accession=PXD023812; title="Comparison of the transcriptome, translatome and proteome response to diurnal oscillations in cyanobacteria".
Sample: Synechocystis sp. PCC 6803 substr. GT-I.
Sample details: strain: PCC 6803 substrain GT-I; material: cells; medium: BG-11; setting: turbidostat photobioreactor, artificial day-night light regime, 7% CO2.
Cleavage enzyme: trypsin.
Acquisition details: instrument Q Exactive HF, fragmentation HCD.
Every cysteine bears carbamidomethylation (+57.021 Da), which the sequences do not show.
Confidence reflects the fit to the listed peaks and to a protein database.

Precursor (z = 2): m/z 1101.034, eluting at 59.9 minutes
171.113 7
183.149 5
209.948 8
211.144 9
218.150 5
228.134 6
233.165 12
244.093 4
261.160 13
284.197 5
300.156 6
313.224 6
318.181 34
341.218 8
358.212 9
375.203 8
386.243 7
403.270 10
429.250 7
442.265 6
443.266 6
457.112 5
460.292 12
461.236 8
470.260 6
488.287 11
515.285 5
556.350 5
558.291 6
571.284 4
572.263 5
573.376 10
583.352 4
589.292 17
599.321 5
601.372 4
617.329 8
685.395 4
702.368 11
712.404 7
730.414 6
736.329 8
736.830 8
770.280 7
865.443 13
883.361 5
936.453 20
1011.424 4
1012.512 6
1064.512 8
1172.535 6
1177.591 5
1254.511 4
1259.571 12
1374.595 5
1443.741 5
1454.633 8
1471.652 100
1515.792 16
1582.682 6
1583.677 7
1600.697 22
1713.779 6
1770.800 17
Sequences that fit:
- FLGLGLEPDSCFYIQNEAK [confident, 99%]
PTMs: only the fixed ones; Monoisotopic mass: 2200.0511 Da; Bonds covered: 14 of 18; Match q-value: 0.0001; From protein: Sll1186 protein (sll1186, P72847); Residues: 91-109; Taxon: Synechocystis sp.; Measured neutral mass: 2200.053 Da
What each peak is: 171.11 int. LG; 218.15 y2; 228.13 int. GLG; 233.17 a2; 244.09 int. NE; 261.16 b2; 284.20 int. LGL; 300.16 int. GLE; 318.18 b3; 341.22 int. LGLG; 460.29 a5; 461.24 y4; 488.29 b5; 571.28 y5-18; 572.26 y5-17; 573.38 a6; 589.29 y5; 601.37 b6; 712.40 b7-18; 730.41 b7; 736.33 y12^2; 736.83 y12^2 M+1; 770.28 int. PDSCFY; 865.44 y7; 1012.51 y8; 1172.54 y9; 1259.57 y10; 1374.60 y11; 1454.63 y12-17; 1471.65 y12; 1582.68 y13-18; 1583.68 y13-17; 1600.70 y13; 1713.78 y14; 1770.80 y15